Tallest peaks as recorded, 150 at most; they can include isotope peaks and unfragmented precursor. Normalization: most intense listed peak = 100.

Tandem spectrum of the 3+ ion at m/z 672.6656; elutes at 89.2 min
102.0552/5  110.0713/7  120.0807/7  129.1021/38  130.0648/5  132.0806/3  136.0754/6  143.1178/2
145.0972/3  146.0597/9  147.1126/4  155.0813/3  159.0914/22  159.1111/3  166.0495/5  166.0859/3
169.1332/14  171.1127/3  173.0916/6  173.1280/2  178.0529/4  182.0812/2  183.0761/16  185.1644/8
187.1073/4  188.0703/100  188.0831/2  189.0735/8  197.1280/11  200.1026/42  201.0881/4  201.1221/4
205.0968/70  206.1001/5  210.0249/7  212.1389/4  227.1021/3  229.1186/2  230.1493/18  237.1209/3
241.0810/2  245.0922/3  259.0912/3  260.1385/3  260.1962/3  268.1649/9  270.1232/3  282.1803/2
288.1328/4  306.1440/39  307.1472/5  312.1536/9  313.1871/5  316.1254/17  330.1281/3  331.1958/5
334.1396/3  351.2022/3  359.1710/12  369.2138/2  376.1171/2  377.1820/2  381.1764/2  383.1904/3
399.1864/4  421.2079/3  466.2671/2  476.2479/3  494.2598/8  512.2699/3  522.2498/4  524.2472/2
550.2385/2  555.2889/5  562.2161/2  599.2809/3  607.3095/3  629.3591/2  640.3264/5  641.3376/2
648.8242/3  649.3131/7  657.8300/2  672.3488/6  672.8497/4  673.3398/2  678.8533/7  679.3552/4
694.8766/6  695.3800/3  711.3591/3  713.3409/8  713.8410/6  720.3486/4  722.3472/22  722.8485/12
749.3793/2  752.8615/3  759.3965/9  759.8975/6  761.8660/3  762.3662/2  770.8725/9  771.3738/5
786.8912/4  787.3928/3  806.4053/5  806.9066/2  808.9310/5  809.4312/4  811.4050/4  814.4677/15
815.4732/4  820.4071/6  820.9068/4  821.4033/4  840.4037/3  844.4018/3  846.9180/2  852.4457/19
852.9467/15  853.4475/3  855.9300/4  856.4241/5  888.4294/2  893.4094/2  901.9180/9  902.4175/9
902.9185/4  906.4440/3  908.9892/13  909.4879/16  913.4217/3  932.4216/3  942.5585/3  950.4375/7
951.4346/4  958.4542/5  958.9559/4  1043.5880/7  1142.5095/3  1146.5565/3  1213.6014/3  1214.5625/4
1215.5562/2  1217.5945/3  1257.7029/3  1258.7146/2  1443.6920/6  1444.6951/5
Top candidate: TKTYPEWHVATEPVATW [almost certain]
Matched intensity: 37%; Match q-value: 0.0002; Source protein: Deoxyguanosine kinase, mitochondrial (DGUOK, Q16854); Position in protein: 59-75; Organism: Homo sapiens; Stretches of unproven order: T1-K2, V9-A10
Labelled peaks:
mz,ion
205.0968,y1
306.1440,y2
377.1820,y3
476.2479,y4
648.8242,y11^2
713.3409,y12^2
761.8660,y13^2
230.1493,b2
331.1958,b3
494.2598,b4
720.3486,b6
906.4440,b7
522.2498,b8^2
1213.6014,b10
607.3095,b10^2
657.8300,b11^2
1443.6920,b12
722.3472,b12^2
770.8725,b13^2
820.4071,b14^2
855.9300,b15^2
288.1328,y2-H2O
359.1710,y3-H2O
555.2889,y5-H2O
856.4241,y8-H2O
752.8615,y13-H2O^2
212.1389,b2-H2O
313.1871,b3-H2O
888.4294,b7-H2O
649.3131,b11-NH3^2
811.4050,b14-H2O^2
846.9180,b15-H2O^2
466.2671,a4
268.1649,int. PVA
369.2138,int. PVAT
399.1864,int. ATEP
550.2385,int. PEWH
102.0552,imm E
110.0713,imm H
136.0754,imm Y
159.0914,imm W
206.1001,y1 M+1
307.1472,y2 M+1
713.8410,y12^2 M+1
722.8485,b12^2 M+1
762.3662,y13^2 M+1
771.3738,b13^2 M+1
820.9068,b14^2 M+1
821.4033,b14^2 M+2
1444.6951,b12 M+1

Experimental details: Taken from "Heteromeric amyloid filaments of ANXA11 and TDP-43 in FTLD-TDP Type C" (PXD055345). Derived from Homo sapiens. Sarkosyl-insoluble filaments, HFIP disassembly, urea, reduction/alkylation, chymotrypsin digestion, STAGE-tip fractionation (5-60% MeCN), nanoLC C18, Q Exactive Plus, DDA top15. Experimental condition: material: prefrontal cortex, sarkosyl-insoluble filament extract; clinical group: FTLD-TDP type C; extract: sarkosyl-insoluble, chymotrypsin digest; fraction: 1. The proteins underwent chymotrypsin digestion. The instrument was Q Exactive Plus, and the fragmentation method was HCD.